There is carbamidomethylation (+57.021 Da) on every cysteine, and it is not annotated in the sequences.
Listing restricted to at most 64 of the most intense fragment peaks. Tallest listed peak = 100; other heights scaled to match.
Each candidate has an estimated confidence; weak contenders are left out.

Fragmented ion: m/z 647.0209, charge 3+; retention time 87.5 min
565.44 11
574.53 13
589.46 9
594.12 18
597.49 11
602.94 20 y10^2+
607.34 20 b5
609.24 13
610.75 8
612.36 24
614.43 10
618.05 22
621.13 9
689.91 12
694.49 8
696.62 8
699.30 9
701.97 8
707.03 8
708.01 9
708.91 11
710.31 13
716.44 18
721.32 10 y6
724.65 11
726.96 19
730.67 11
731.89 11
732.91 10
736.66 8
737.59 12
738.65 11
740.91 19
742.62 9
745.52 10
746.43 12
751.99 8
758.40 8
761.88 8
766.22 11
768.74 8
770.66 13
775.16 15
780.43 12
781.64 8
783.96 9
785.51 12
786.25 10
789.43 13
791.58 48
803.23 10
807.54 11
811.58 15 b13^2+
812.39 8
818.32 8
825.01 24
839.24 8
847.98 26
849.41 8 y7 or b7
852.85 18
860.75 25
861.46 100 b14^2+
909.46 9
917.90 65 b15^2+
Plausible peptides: {"MNLTFKNLQQQKFVIS": "firm, 99%"}
Theoretical neutral mass: 1938.0397 Da | Mass error: +0.6 ppm | Bonds covered: 6 of 15 | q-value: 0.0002 | Organism: Schizosaccharomyces pombe | Observed mass: 1938.041 Da | Order taken from the database: M1-F5, N7-Q10, Q11-F13

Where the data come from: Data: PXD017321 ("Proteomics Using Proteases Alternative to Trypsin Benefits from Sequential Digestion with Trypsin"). This one is from Schizosaccharomyces pombe OY26. Instrument used: LTQ Orbitrap Elite. Fragmentation used: CID. MS2 resolution: low (0.5 m/z tolerance).